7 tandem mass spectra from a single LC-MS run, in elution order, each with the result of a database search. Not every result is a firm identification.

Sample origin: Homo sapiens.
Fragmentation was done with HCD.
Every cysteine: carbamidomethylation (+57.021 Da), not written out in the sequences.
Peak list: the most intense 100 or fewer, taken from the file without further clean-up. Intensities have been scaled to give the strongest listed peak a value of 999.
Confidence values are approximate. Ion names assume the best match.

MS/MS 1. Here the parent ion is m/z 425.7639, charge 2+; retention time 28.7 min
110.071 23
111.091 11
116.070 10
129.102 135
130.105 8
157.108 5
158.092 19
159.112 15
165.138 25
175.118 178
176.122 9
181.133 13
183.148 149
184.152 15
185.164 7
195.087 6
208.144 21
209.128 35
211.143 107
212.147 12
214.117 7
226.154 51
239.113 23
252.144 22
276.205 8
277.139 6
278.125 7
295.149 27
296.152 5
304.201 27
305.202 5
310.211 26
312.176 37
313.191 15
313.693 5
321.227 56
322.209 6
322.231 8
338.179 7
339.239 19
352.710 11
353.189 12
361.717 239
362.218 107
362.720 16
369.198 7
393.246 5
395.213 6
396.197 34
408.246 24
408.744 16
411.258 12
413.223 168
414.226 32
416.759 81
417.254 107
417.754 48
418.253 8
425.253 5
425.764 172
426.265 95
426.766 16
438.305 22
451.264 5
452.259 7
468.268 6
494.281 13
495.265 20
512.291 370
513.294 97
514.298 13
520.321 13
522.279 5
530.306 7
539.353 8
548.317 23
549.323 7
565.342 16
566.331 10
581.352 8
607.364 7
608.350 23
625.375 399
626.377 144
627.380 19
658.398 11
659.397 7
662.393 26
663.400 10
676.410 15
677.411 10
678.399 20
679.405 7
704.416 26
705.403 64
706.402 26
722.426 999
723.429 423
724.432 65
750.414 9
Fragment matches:
y1 +R: 175.118
y2 +H: 312.176
y3 +T: 413.223
y4 +V: 512.291
y5 +L: 625.375
y5²⁺: 313.191
y6 +P: 722.426
y6²⁺: 361.717
b2 +KP: 226.154
b3 +L: 339.239
b4 +V: 438.305
b5 +T: 539.353
b6 +H: 676.410
y1-H2O: 157.108
y1-NH3: 158.092
y2-NH3: 295.149
y3-H2O: 395.213
y3-NH3: 396.197
y4-H2O: 494.281
y4-NH3: 495.265
y5-H2O: 607.364
y5-NH3: 608.350
y6-H2O: 704.416
y6-NH3: 705.403
y6-H2O²⁺: 352.710
b2-H2O: 208.144
b2-NH3: 209.128
b3-H2O: 321.227
b3-NH3: 322.209
b4-NH3²⁺: 211.143
b6-H2O: 658.398
prec-H2O²⁺: 416.759
prec-NH3²⁺: 417.254
prec²⁺: 425.764
internal TH: 239.113
internal PLV: 310.211
internal VTH: 338.179
internal PLVT: 411.258
internal LVTH: 451.264
internal PLVTH: 548.317
imm H: 110.071
y1+i: 176.122
y2-NH3+i: 296.152
y5²⁺+i: 313.693
b3-H2O+i: 322.231
y6²⁺+i: 362.218
y6²⁺+2i: 362.720
y3+i: 414.226
prec-NH3²⁺+i: 417.754
prec-NH3²⁺+2i: 418.253
prec²⁺+i: 426.265
prec²⁺+2i: 426.766
y4+i: 513.294
y4+2i: 514.298
internal PLVTH+i: 549.323
y5+i: 626.377
y5+2i: 627.380
b6-H2O+i: 659.397
b6+i: 677.411
y6-NH3+i: 706.402
y6+i: 723.429
y6+2i: 724.432
Candidate peptides:
* KPLVTHR, secure

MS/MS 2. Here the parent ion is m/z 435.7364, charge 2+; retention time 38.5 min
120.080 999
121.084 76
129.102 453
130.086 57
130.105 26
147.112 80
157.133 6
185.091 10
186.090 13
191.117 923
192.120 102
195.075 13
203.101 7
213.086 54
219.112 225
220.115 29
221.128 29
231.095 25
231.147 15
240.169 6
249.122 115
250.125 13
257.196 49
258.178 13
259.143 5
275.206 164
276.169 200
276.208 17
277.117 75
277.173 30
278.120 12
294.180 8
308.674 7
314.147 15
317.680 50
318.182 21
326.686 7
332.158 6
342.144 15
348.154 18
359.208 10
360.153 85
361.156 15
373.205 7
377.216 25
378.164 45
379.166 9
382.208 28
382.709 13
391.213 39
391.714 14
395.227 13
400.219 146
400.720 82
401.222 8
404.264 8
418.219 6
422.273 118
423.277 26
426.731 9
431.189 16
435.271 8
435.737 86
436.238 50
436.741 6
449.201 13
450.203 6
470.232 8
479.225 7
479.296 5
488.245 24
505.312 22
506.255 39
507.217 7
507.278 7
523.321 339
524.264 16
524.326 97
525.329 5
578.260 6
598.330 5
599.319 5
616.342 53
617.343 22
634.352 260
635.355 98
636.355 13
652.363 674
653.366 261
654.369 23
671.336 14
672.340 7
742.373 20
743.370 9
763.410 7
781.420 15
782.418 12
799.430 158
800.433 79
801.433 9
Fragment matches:
y1 +K: 147.112
y2 +K: 275.206
y3 +F: 422.273
y4 +T: 523.321
y5 +E: 652.363
y5²⁺: 326.686
y6 +F: 799.430
y6²⁺: 400.219
b2 +AF: 219.112
b3 +E: 348.154
b4 +T: 449.201
y1-H2O: 129.102
y1-NH3: 130.086
y2-H2O: 257.196
y2-NH3: 258.178
y3-H2O: 404.264
y4-H2O: 505.312
y5-H2O: 634.352
y5-H2O²⁺: 317.680
y6-H2O: 781.420
y6-H2O²⁺: 391.213
b4-H2O: 431.189
b5-H2O: 578.260
a2: 191.117
prec-H2O²⁺: 426.731
prec²⁺: 435.737
internal ET-CO: 203.101
internal ET-H2O: 213.086
internal TF-CO: 221.128
internal ET: 231.095
internal TF: 249.122
internal FK: 276.169
internal FE: 277.117
internal TFK-H2O: 359.208
internal FET-H2O: 360.153
internal TFK: 377.216
internal FET: 378.164
internal ETFK: 506.255
imm F: 120.080
imm F+i: 121.084
y1-H2O+i: 130.105
a2+i: 192.120
b2+i: 220.115
internal TF+i: 250.125
y2+i: 276.208
internal FK+i: 277.173
internal FE+i: 278.120
y5-H2O²⁺+i: 318.182
internal FET-H2O+i: 361.156
internal FET+i: 379.166
y6-H2O²⁺+i: 391.714
y6²⁺+i: 400.720
y6²⁺+2i: 401.222
y3+i: 423.277
prec²⁺+i: 436.238
prec²⁺+2i: 436.741
b4+i: 450.203
y4+i: 524.326
y4+2i: 525.329
y5-H2O+i: 635.355
y5-H2O+2i: 636.355
y5+i: 653.366
y5+2i: 654.369
y6-H2O+i: 782.418
y6+i: 800.433
y6+2i: 801.433
Candidate peptides:
* AFETFKK, secure

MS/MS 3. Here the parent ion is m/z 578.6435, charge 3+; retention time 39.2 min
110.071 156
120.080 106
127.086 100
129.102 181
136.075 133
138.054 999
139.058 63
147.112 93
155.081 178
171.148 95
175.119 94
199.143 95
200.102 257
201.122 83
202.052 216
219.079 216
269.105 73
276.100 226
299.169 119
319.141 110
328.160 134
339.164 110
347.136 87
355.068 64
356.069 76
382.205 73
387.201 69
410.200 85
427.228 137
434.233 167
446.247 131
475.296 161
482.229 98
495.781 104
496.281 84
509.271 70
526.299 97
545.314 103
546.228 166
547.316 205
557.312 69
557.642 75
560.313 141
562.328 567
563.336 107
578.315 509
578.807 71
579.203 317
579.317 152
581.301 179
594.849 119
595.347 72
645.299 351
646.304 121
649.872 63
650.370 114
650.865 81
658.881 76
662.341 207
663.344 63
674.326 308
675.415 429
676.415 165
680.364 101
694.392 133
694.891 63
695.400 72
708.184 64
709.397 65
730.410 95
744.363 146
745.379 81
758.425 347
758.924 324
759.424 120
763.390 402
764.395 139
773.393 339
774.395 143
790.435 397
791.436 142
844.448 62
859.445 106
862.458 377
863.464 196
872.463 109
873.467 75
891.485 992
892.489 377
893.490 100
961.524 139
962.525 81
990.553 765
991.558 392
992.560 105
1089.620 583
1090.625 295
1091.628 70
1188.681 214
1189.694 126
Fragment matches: none
Candidate peptides: unknown

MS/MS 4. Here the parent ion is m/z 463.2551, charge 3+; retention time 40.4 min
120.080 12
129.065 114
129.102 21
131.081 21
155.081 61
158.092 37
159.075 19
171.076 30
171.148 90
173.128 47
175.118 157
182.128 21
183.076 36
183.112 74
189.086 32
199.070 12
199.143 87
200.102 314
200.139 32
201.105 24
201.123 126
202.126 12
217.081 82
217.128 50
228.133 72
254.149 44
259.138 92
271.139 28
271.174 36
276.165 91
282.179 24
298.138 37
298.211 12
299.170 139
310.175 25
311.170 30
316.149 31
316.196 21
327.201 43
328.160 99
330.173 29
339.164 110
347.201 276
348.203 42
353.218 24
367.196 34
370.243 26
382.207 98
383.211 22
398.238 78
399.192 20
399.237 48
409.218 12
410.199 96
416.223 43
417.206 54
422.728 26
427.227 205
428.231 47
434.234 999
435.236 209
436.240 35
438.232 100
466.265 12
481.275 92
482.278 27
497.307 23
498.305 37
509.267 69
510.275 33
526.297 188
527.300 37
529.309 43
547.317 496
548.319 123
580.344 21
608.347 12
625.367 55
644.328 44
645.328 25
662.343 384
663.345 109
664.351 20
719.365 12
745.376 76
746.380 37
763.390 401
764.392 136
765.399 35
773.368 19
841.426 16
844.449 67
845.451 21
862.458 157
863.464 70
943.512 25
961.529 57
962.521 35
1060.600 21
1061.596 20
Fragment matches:
y1 +R: 175.118
y2 +T: 276.165
y3 +A: 347.201
y4 +S: 434.234
y5 +L: 547.317
y6 +D: 662.343
y7 +T: 763.390
y8 +V: 862.458
y9 +V: 961.529
y10 +V: 1060.600
b2 +GA: 129.065
b3 +A: 200.102
b4 +Q: 328.160
b5 +V: 427.227
b6 +V: 526.297
b7 +V: 625.367
y1-NH3: 158.092
y2-NH3: 259.138
y3-NH3: 330.173
y4-H2O: 416.223
y4-NH3: 417.206
y5-H2O: 529.309
y6-H2O: 644.328
y7-H2O: 745.376
y8-H2O: 844.449
y8-H2O²⁺: 422.728
y9-H2O: 943.512
b5-H2O: 409.218
b5-NH3: 410.199
b6-NH3: 509.267
internal SA-CO: 131.081
internal SA: 159.075
internal VV-CO: 171.148
internal VT-CO: 173.128
internal VT-H2O: 183.112
internal TD-CO: 189.086
internal TD-H2O: 199.070
internal VV: 199.143
internal QV-CO: 200.139
internal VT: 201.123
internal TD: 217.081
internal QV: 228.133
internal AAQ: 271.139
internal VTD-H2O: 298.138
internal VVV: 298.211
internal AQV: 299.170
internal VTD: 316.149
internal QVV: 327.201
internal AQVV: 398.238
b3+i: 201.105
internal VT+i: 202.126
y3+i: 348.203
b5+i: 428.231
y4+i: 435.236
y4+2i: 436.240
b6+i: 527.300
y5+i: 548.319
y6-H2O+i: 645.328
y6+i: 663.345
y6+2i: 664.351
y7-H2O+i: 746.380
y7+i: 764.392
y7+2i: 765.399
y8-H2O+i: 845.451
y8+i: 863.464
y10+i: 1061.596
Candidate peptides:
* GAAQVVVTDLSATR, secure

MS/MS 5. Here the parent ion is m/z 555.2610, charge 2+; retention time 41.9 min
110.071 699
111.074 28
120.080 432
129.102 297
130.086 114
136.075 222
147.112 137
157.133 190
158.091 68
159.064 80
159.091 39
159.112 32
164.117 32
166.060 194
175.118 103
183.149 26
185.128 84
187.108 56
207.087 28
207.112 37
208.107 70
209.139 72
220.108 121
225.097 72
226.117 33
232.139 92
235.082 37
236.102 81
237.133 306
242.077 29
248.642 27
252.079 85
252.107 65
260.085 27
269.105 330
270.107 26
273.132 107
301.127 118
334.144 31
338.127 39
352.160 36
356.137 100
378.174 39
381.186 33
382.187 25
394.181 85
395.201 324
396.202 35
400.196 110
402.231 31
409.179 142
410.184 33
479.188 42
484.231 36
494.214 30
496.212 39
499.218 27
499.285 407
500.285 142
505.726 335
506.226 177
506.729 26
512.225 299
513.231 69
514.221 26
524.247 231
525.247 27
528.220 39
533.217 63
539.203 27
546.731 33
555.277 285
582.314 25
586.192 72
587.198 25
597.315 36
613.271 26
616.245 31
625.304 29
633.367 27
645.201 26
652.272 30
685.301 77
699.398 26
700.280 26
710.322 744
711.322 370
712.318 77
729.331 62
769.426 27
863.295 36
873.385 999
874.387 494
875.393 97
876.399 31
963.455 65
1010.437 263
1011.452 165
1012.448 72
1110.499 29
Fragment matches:
y1 +R: 175.118
y2 +G: 232.139
y3 +Y: 395.201
y4 +E: 524.247
y5 +W: 710.322
y6 +Y: 873.385
y7 +H: 1010.437
y7²⁺: 505.726
b2 +VH: 237.133
b3 +Y: 400.196
y1-NH3: 158.091
y3-NH3: 378.174
a2: 209.139
internal HY-CO: 273.132
internal HY: 301.127
internal YWE: 479.188
internal HYWE: 616.245
imm H: 110.071
imm Y: 136.075
imm W: 159.091
imm H+i: 111.074
y3+i: 396.202
y7²⁺+i: 506.226
y7²⁺+2i: 506.729
y4+i: 525.247
y5+i: 711.322
y6+i: 874.387
y6+2i: 875.393
y6+3i: 876.399
Candidate peptides:
* VHYWEYGR, secure

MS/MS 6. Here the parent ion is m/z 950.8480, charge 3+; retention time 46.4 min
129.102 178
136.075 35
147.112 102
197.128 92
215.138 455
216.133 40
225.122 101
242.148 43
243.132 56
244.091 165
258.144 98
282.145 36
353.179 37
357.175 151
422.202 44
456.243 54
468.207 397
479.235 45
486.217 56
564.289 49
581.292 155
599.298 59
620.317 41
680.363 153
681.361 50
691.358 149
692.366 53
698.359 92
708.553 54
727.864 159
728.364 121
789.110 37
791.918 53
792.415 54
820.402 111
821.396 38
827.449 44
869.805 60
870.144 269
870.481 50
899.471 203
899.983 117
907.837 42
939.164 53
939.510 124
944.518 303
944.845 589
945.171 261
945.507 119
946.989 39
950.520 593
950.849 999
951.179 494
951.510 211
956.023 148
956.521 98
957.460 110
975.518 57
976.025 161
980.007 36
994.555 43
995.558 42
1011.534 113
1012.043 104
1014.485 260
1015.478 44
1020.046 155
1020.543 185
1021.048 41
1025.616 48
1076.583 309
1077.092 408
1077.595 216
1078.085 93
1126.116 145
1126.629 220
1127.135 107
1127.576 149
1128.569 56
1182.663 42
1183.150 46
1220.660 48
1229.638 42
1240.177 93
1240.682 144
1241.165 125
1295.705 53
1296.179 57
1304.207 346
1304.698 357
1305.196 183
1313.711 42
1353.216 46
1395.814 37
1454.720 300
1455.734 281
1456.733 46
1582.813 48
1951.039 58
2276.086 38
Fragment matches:
y20²⁺: 1126.629
y24³⁺: 870.144
y25³⁺ +I: 907.837
b2 +EI: 243.132
b5 +GAD: 486.217
b6 +L: 599.298
b7 +V: 698.359
b9 +LQ: 939.510
b18: 1951.039
b18²⁺: 976.025
b19²⁺ +A: 1011.534
y2-H2O: 242.148
y24-H2O²⁺: 1295.705
b2-H2O: 225.122
b3-H2O: 282.145
b4-H2O: 353.179
b5-H2O: 468.207
b6-H2O: 581.292
b7-H2O: 680.363
a2: 215.138
prec-H2O³⁺: 944.845
prec³⁺: 950.849
internal GAD: 244.091
internal IGAD: 357.175
b7-H2O+i: 681.361
y24³⁺+i: 870.481
prec³⁺+i: 951.179
prec³⁺+2i: 951.510
b19²⁺+i: 1012.043
y20²⁺+i: 1127.135
Candidate peptides:
* EIGADLVLQISKESPQEIARKVEGQL, probable

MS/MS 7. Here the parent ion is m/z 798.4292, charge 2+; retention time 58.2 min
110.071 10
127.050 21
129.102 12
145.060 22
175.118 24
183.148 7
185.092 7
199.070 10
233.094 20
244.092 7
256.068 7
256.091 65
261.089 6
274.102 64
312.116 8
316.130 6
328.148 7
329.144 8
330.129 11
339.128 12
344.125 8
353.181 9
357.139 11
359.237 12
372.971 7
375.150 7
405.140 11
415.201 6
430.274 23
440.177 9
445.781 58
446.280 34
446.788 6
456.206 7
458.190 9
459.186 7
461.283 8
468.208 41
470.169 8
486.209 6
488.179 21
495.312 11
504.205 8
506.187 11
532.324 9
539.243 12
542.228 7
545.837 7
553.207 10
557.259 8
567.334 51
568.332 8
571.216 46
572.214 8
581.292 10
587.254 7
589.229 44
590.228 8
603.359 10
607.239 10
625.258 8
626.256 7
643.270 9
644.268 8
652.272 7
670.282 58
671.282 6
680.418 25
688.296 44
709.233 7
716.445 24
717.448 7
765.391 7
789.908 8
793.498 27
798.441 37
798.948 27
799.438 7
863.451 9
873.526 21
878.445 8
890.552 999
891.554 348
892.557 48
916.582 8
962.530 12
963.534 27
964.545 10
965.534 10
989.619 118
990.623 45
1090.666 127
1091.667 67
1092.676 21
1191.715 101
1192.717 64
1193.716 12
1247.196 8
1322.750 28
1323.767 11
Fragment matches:
y1 +R: 175.118
y3 +AI: 359.237
y4 +A: 430.274
y5 +H: 567.334
y6 +L: 680.418
y7 +L: 793.498
y8 +P: 890.552
y8²⁺: 445.781
y9 +V: 989.619
y9²⁺: 495.312
y10 +T: 1090.666
y10²⁺: 545.837
y11 +T: 1191.715
y12 +M: 1322.750
b2 +GS: 145.060
b3 +E: 274.102
b4 +M: 405.140
b5 +T: 506.187
b6 +T: 607.239
y8-NH3: 873.526
b2-H2O: 127.050
b3-H2O: 256.091
b5-H2O: 488.179
b6-H2O: 589.229
b7-H2O: 688.296
prec-NH3²⁺: 789.908
internal MT: 233.094
internal EM: 261.089
internal PLLH: 461.283
internal PLLHA: 532.324
internal PLLHAA: 603.359
imm H: 110.071
y8²⁺+i: 446.280
b6-H2O+i: 590.228
y8+i: 891.554
y8+2i: 892.557
y9+i: 990.623
y10+i: 1091.667
y10+2i: 1092.676
y11+i: 1192.717
y11+2i: 1193.716
Candidate peptides:
* GSEMTTVPLLHAAIR, secure